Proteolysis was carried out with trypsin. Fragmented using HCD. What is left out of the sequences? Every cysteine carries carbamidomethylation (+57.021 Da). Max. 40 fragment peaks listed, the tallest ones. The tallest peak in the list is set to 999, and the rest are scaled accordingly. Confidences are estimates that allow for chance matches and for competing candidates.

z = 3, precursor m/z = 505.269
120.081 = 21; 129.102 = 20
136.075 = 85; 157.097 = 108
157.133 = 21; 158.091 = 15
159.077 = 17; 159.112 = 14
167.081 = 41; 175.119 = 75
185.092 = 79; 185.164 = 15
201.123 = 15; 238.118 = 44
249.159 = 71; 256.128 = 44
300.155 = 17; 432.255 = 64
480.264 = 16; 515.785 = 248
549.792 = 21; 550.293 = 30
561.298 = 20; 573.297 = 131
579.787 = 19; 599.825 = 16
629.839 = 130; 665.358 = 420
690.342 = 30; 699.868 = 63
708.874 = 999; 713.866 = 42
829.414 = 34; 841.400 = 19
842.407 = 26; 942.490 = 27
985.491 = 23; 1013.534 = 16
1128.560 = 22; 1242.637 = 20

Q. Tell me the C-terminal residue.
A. Arginine (R).

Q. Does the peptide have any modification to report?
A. The answer is no.

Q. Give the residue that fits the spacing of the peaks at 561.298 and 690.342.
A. Peak-to-peak difference 129.044; matches glutamate (E), residue mass 129.043.

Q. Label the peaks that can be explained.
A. 175.119 -> y1, 432.255 -> y4, 561.298 -> y5, 690.342 -> y6, 480.264 -> y8++, 515.785 -> y9++, 573.297 -> y10++, 629.839 -> y11++, 665.358 -> y12++, 708.874 -> y13++, 185.092 -> b2, 256.128 -> b3, 158.091 -> y1-NH3, 829.414 -> y7-NH3, 942.490 -> y8-NH3, 1013.534 -> y9-NH3, 1128.560 -> y10-NH3, 699.868 -> y13-H2O++, 167.081 -> b2-H2O, 238.118 -> b3-H2O, 157.097 -> a2, 159.077 -> internal SA, 300.155 -> internal ALD

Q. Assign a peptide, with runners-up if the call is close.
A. PSALDAIREETGVR
Match probability: 99%

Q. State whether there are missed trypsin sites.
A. The chain stayed uncut after R8, which makes 1.

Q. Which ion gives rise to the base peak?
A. The ion y13++ gives the peak at m/z 708.874; it corresponds to the last 13 residues (SALDAIREETGVR), charge 2+.

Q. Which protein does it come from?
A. Reticulon-1 (RTN1, Q16799), residues 492 to 505.